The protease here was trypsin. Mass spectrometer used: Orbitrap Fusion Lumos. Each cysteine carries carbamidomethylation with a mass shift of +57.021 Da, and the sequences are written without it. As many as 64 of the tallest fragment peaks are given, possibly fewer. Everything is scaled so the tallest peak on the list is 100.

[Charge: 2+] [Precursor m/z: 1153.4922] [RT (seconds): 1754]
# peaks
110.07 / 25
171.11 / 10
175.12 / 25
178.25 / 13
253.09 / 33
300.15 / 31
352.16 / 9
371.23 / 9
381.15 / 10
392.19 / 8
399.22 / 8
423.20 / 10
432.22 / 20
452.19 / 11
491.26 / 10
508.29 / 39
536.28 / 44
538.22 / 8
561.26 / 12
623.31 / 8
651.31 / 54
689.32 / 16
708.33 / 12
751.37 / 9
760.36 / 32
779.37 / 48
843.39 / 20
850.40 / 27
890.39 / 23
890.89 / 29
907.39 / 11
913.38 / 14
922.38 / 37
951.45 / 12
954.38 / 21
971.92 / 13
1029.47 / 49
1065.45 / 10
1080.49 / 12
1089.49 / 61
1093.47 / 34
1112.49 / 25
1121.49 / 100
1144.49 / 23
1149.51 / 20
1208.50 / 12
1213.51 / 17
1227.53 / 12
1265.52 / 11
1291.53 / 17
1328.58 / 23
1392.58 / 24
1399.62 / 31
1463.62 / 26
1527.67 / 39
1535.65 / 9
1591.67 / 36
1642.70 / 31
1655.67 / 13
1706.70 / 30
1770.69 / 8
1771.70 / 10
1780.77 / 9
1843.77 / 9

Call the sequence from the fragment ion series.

A neutral mass of 2304.970 Da follows from the precursor at m/z 1153.4922 with charge 2+.

y series from the C-terminal end, starting value H2O + H+ (19.018):
y1 175.12: +156.10 = R
y3 432.22: +257.10 = perhaps A + W, or C(+57.02) + P, or E + Q (order unknown)
y4 561.26: +129.04 = E
y5 689.32: +128.06 = Q
y6 760.36: +71.04 = A
y7 907.39: +147.03 = M(+15.99)
y8 1093.47: +186.08 = W
y9 1208.50: +115.03 = D
y? 1655.67: +447.17 = a gap, not read here
y? 1770.69: +115.02 = D
Gap from the last y ion to MH+: 535.29 = a gap, not read here

b-ion series, N-terminus onward, starting at 1.007 (a proton):
b2 171.11: +170.10 = perhaps A + V, or G + L/I (order unknown)
b3 300.15: +129.04 = E
b4 399.22: +99.07 = V
b5 536.28: +137.06 = H
b6 651.31: +115.03 = D
b7 708.33: +57.02 = G
b8 779.37: +71.04 = A
b9 850.40: +71.03 = A
b10 951.45: +101.05 = T
b12 1213.51: +262.06 = perhaps D + M(+15.99) (order unknown)

b 951.45 plus y 1208.50 differs from the neutral mass plus two protons by 147.03 = M(+15.99)

So far the sequence reads [170.10]EVHDGAATM[Oxidation]DWM[Oxidation]AQE[257.10]R, with masses in place of the unread parts.

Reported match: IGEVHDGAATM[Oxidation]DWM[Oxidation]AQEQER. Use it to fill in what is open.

170.10: IG, 170.106 by calculation
257.10: QE, 257.101 by calculation
Its calculated mass is 2304.974 Da, and the precursor gives 2304.970.

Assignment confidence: 99%
Explained peaks:
mz,ion
175.12,y1
432.22,y3
561.26,y4
689.32,y5
760.36,y6
907.39,y7
1093.47,y8
1208.50,y9
1655.67,y14
1770.69,y15
954.38,y16++
171.11,b2
300.15,b3
399.22,b4
536.28,b5
651.31,b6
708.33,b7
779.37,b8
850.40,b9
951.45,b10
1213.51,b12
843.39,y7-CH4SO
1029.47,y8-CH4SO
1291.53,y10-CH4SO
1392.58,y11-CH4SO
1463.62,y12-CH4SO
1591.67,y14-CH4SO
1706.70,y15-CH4SO
1843.77,y16-CH4SO
922.38,y16-CH4SO++
1149.51,b12-CH4SO
371.23,a4
508.29,a5
623.31,a6
751.37,a8
1121.49,prec-CH4SO++
1144.49,prec-H2O++
352.16,int VHD
381.15,int HDGA
423.20,int GEVH
110.07,immonium H
1771.70,y15 isotope